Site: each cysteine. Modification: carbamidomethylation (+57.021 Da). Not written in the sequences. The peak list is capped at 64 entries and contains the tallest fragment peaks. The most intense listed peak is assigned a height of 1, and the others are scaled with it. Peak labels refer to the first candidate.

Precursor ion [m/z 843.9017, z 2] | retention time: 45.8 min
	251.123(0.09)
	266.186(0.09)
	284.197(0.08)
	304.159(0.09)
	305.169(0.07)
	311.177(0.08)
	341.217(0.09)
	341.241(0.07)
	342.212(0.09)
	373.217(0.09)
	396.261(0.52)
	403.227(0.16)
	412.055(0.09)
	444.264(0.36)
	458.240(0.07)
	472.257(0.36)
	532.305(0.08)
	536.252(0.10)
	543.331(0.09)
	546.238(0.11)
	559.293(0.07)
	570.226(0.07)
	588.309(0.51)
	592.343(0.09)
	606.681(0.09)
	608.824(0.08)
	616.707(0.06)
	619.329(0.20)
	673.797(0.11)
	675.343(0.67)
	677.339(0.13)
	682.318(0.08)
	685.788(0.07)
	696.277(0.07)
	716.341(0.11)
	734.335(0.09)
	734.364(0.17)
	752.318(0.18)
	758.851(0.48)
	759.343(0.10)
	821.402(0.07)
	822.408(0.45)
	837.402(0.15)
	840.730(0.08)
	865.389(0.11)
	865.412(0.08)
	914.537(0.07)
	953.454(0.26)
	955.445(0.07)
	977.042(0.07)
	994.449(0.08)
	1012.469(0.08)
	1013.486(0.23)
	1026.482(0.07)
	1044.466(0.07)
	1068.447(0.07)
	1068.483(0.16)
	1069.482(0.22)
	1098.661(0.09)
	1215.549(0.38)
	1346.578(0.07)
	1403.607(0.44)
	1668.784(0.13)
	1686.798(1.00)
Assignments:
m/z 304.16: y2+ +ER
m/z 403.23: y3+ +V
m/z 588.31: y6+ +GGA
m/z 675.34: y7+ +S
m/z 822.41: y8+ +F
m/z 953.45: y9+ +M
m/z 1068.48: y10+ +D
m/z 1215.55: y11+ +F
m/z 1346.58: y12+ +M
m/z 673.80: y12++
m/z 1403.61: y13+ +G
m/z 758.85: y14++ +L
m/z 284.20: b3+ +GLL
m/z 341.22: b4+ +G
m/z 472.26: b5+ +M
m/z 619.33: b6+ +F
m/z 734.36: b7+ +D
m/z 865.39: b8+ +M
m/z 1012.47: b9+ +F
m/z 266.19: b3-H2O+
m/z 716.34: b7-H2O+
m/z 994.45: b9-H2O+
m/z 444.26: a5+
m/z 837.40: a8+
m/z 1686.80: precursor+
Top hit: GLLGMFDMFSGGAVER
How sure: 99%
Formula: C74H115N19O22S2 | Calculated monoisotopic mass: 1685.7905 Da | Error: -1.0 ppm | Bonds covered: 11 of 15 | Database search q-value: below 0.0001 | Precursor neutral mass: 1685.789 Da | Residues the ladder does not order: G1-L2, G11-A13, E15-R16

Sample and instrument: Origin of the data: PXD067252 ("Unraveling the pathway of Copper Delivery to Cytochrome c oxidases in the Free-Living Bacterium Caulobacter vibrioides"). The sample was sourced from Caulobacter vibrioides NA1000. Protease for the digest: trypsin. Analysis was carried out on timsTOF Pro.